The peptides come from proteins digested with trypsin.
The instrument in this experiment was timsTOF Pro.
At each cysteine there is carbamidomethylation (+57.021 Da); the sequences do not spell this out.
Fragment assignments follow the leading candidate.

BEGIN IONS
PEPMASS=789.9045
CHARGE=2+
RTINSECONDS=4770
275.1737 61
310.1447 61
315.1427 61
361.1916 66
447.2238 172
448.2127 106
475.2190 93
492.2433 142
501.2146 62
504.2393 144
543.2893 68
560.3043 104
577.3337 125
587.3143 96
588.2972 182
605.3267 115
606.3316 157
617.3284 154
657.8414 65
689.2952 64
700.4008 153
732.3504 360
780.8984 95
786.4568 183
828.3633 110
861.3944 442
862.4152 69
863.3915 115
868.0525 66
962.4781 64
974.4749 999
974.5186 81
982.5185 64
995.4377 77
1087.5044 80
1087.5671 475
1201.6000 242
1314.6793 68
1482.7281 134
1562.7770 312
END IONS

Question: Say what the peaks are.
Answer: y2 (275.1737), y4 (447.2238), b4-NH3 (475.2190), b4 (492.2433), y5 (504.2393), a5 (577.3337), b5-H2O (587.3143), b5-NH3 (588.2972), b5 (605.3267), y6 (617.3284), y12++ (657.8414), b6-H2O (700.4008), y7 (732.3504), precursor-H2O++ (780.8984), y8 (861.3944), b8 (962.4781), y9 (974.4749), y10 (1087.5671), y11 (1201.6000), y12 (1314.6793)

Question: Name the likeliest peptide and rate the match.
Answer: YTLNILEDLGDGQK
Posterior probability: 99%

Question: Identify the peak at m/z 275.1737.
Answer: The peak at m/z 275.1737 comes from y2, that is, the last 2 residues (QK), charge 1+.